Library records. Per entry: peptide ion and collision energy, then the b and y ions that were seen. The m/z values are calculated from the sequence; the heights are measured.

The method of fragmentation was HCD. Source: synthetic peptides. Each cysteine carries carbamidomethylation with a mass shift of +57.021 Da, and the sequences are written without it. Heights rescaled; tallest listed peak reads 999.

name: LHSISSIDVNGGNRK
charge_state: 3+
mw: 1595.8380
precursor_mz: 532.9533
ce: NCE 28
Mz: [147.113, 251.150, 266.154, 323.175, 338.182, 372.709, 427.224, 474.278, 531.300, 573.797, 625.330, 630.339, 645.343, 673.855, 725.873, 742.384, 744.411, 853.441, 859.438, 952.510]
rel_int: [360, 509, 40, 150, 40, 140, 80, 60, 240, 210, 110, 160, 300, 999, 90, 60, 80, 250, 120, 90]
ann: ["y1", "b2", "y5++", "y6++", "b3", "y7++", "b8++", "y4", "y5", "y11++", "b6", "y12++", "y6", "y13++", "b14++", "y14++", "y7", "b8", "y8", "b9"]

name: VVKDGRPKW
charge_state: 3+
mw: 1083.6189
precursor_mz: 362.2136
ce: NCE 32
Mz: [205.097, 322.187, 333.192, 430.245, 443.748, 493.283, 643.367, 758.394, 886.489]
rel_int: [70, 50, 60, 70, 260, 60, 360, 999, 50]
ann: ["y1", "y5++", "y2", "y3", "y7++", "y8++", "y5", "y6", "y7"]

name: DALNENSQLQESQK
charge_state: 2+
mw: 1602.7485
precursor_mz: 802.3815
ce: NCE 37
Mz: [147.113, 187.071, 275.171, 300.155, 362.203, 414.198, 474.243, 491.246, 543.241, 619.305, 657.284, 732.389, 744.316, 860.447, 947.479, 1061.522, 1190.565, 1304.608]
rel_int: [320, 999, 190, 350, 939, 110, 70, 699, 170, 490, 20, 519, 20, 130, 310, 250, 110, 100]
ann: ["y1", "b2", "y2", "b3", "y3", "b4", "y8++", "y4", "b5", "y5", "b6", "y6", "b7", "y7", "y8", "y9", "y10", "y11"]

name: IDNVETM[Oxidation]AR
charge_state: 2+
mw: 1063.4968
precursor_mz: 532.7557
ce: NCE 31
Mz: [175.119, 229.118, 246.156, 343.161, 393.191, 418.700, 442.230, 476.214, 494.239, 623.282, 722.350, 836.393, 890.392, 951.420]
rel_int: [150, 370, 50, 450, 60, 50, 70, 20, 380, 999, 270, 440, 350, 420]
ann: ["y1", "b2", "y2", "b3", "y3", "y7++", "b4", "y8++", "y4", "y5", "y6", "y7", "b8", "y8"]

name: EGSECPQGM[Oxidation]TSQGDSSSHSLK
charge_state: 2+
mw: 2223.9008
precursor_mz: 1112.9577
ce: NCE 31
Mz: [147.113, 274.103, 347.229, 403.146, 484.288, 563.177, 571.320, 658.352, 745.384, 788.288, 831.873, 911.888, 917.432, 992.345, 1019.926, 1045.491, 1048.436, 1132.523, 1233.571, 1380.606, 1437.627, 1662.739]
rel_int: [90, 60, 310, 120, 160, 220, 110, 100, 420, 70, 999, 440, 400, 70, 80, 130, 130, 390, 450, 110, 400, 430]
ann: ["y1", "b3", "y3", "b4", "y4", "b5", "y5", "y6", "y7", "b7", "y16++", "y17++", "y9", "b9", "y19++", "y10", "y20++", "y11", "y12", "y13", "y14", "y16"]

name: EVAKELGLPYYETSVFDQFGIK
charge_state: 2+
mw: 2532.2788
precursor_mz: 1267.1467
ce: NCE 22
Mz: [317.218, 428.250, 557.293, 592.345, 670.377, 707.372, 727.398, 840.483, 854.441, 1040.541, 1100.599, 1141.589, 1153.091, 1194.094, 1202.625, 1270.631, 1392.705, 1433.695, 1493.752, 1679.853, 1693.811, 1806.895, 1863.916, 1941.948, 1977.000]
rel_int: [60, 70, 90, 180, 200, 60, 100, 929, 90, 50, 60, 110, 110, 80, 70, 60, 50, 60, 60, 60, 999, 40, 170, 70, 50]
ann: ["y3", "b4", "b5", "y5", "b6", "y6", "b7", "b8", "y7", "y9", "b10", "y10", "y20++", "b21++", "y21++", "y11", "b12", "y12", "b13", "b15", "y14", "y15", "y16", "b17", "y17"]

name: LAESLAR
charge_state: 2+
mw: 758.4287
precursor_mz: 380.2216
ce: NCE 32
Mz: [175.119, 185.128, 246.156, 359.240, 401.203, 446.272, 575.315, 646.352]
rel_int: [300, 330, 110, 80, 20, 529, 999, 919]
ann: ["y1", "b2", "y2", "y3", "b4", "y4", "y5", "y6"]

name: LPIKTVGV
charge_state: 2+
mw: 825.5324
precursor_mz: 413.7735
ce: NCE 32
Mz: [118.086, 175.108, 211.144, 274.176, 357.231, 375.224, 503.319, 616.403, 709.461, 713.456]
rel_int: [80, 130, 130, 10, 999, 30, 330, 280, 20, 170]
ann: ["y1", "y2", "b2", "y3", "y7++", "y4", "y5", "y6", "b7", "y7"]